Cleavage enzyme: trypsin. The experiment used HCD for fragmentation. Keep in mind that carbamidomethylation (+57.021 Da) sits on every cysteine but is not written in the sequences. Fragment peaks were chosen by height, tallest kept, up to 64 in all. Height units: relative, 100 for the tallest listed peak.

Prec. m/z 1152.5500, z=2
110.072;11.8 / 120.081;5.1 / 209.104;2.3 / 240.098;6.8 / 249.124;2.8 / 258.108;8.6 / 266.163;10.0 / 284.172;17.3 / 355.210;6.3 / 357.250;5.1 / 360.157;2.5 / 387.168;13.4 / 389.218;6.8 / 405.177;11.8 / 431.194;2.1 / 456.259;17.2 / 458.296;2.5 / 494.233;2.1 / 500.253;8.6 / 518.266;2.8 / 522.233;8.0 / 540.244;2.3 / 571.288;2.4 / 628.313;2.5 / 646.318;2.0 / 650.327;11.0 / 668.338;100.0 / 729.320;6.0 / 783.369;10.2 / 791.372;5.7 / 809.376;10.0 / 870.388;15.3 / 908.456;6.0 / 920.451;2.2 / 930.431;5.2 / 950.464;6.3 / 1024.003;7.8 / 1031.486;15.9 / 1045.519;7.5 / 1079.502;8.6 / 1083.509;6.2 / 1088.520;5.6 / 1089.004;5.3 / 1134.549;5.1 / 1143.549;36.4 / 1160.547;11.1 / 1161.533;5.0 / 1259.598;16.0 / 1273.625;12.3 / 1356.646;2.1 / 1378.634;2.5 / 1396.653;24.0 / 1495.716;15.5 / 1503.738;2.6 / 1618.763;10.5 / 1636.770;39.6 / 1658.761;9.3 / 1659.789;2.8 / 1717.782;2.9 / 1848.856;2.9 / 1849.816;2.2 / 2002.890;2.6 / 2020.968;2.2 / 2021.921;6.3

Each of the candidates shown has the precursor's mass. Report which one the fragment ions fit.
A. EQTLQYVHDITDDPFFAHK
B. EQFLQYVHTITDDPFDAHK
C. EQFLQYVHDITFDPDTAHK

EQFLQYVHDITFDPDTAHK, labeled C. In terms of matched b and y ions, the counts are 6 for A, 17 for B and 27 for C.

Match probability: 99%
What each peak is:
| m/z | ion |
|---|---|
| 110.072 | imm H |
| 120.081 | imm F |
| 209.104 | int. AH |
| 240.098 | b(2)-H2O |
| 249.124 | int. TF |
| 258.108 | b(2) |
| 266.163 | y(2)-H2O |
| 284.172 | y(2) |
| 355.210 | y(3) |
| 360.157 | int. FDP |
| 387.168 | b(3)-H2O |
| 389.218 | int. QFL |
| 405.177 | b(3) |
| 456.259 | y(4) |
| 500.253 | b(4)-H2O |
| 518.266 | b(4) |
| 522.233 | int. PDTAH |
| 571.288 | y(5) |
| 628.313 | b(5)-H2O |
| 646.318 | b(5) |
| 650.327 | y(6)-H2O |
| 668.338 | y(6) |
| 783.369 | y(7) |
| 791.372 | b(6)-H2O |
| 809.376 | b(6) |
| 908.456 | b(7) |
| 930.431 | y(8) |
| 950.464 | y(16)²⁺ |
| 1024.003 | y(17)²⁺ |
| 1031.486 | y(9) |
| 1045.519 | b(8) |
| 1079.502 | b(18)²⁺ |
| 1143.549 | precursor-H2O²⁺ |
| 1160.547 | b(9) |
| 1259.598 | y(11) |
| 1273.625 | b(10) |
| 1356.646 | b(11)-H2O |
| 1378.634 | y(12)-H2O |
| 1396.653 | y(12) |
| 1495.716 | y(13) |
| 1503.738 | b(12)-H2O |
| 1618.763 | b(13)-H2O |
| 1636.770 | b(13) |
| 1658.761 | y(14) |
| 1848.856 | b(15) |
| 2002.890 | b(17)-H2O |
| 2020.968 | b(17) |